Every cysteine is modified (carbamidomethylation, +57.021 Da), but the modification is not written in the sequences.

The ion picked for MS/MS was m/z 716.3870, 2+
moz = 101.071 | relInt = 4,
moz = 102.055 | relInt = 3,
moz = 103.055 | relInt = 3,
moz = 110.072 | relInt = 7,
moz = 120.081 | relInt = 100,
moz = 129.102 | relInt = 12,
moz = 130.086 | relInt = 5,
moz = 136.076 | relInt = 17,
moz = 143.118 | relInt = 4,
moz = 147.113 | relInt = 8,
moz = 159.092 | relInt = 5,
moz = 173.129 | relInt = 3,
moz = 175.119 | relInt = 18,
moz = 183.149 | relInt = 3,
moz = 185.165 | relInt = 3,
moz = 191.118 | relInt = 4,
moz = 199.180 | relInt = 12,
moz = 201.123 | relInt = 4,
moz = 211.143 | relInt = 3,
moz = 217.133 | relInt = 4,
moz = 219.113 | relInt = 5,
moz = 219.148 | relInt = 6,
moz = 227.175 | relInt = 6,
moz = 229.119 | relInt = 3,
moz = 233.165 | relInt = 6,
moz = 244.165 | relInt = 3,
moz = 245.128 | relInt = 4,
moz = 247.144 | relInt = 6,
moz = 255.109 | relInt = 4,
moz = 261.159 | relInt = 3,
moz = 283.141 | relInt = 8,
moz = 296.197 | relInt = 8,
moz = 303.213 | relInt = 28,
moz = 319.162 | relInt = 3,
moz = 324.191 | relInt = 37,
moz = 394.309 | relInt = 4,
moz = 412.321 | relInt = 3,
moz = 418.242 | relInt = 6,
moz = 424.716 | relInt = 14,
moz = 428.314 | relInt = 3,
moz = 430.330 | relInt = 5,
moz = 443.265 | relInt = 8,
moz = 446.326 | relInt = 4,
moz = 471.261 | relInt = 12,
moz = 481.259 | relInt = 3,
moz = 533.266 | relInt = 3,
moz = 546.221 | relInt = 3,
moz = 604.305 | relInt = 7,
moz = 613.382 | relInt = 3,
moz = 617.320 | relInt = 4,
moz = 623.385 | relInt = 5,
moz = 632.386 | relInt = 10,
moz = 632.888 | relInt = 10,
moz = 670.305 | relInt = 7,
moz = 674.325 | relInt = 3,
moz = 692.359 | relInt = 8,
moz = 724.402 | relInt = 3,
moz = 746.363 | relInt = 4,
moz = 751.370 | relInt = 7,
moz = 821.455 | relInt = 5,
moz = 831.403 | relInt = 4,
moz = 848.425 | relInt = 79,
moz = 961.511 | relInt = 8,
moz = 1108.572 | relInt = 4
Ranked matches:
1) [-17.0265]-QLVFLPFADDKR (99%)
Modified residues: cyclisation to pyroglutamate on the N-terminus; Elemental formula: C68H102N16O18; Monoisotopic mass: 1430.7558 Da; Precursor mass error: +2.5 ppm; Backbone bonds with an ion: 9 of 11; Protein's organism: Homo sapiens
Peak annotations: {"immonium Q": 101.071, "immonium F": 120.081, "y1": 175.119, "internal LP-CO": 183.149, "internal FA-CO": 191.118, "internal LP": 211.143, "internal PF-CO": 217.133, "internal FA": 219.113, "internal VF-CO": 219.148, "internal FL-CO": 233.165, "internal PF": 245.128, "internal VF": 247.144, "internal FL": 261.159, "a3": 296.197, "y2": 303.213, "b3": 324.191, "y3": 418.242, "y7^2+": 424.716, "a4": 443.265, "b4": 471.261, "y8^2+": 481.259, "y4": 533.266, "internal PFADD": 546.221, "y5": 604.305, "y6": 751.370, "y7-NH3": 831.403, "y7": 848.425, "y8": 961.511, "y9": 1108.572}

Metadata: Sample species: Homo sapiens. Conditions of this sample: material: liver tissue; method: LC-MS/MS, Q Exactive HF. Peptide fragmentation: HCD.